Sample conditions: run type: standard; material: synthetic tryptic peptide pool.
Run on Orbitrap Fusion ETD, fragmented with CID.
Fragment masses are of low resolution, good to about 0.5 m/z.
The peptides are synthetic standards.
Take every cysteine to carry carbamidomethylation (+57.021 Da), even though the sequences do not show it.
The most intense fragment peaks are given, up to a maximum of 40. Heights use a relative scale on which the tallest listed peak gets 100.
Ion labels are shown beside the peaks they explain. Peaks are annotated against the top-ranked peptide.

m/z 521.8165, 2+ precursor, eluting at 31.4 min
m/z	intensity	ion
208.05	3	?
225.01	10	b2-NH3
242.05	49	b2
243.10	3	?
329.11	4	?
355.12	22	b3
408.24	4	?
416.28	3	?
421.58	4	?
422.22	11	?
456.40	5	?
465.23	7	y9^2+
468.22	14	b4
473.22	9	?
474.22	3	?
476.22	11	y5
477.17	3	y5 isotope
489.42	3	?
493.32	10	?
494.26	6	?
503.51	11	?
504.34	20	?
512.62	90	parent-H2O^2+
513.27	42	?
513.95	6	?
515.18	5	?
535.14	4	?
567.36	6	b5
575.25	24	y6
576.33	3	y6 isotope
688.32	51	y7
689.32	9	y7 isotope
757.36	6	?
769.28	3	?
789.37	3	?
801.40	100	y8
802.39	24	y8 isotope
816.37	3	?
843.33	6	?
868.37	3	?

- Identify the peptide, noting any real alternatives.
  LQILVNSGAK
Confidence: firm, 99%

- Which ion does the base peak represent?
  The peak at m/z 801.40 is y8: the last 8 residues (ILVNSGAK), charge 1+.

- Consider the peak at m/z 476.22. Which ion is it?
  For m/z 476.22, the assignment is y5: the last 5 residues (NSGAK), charge 1+.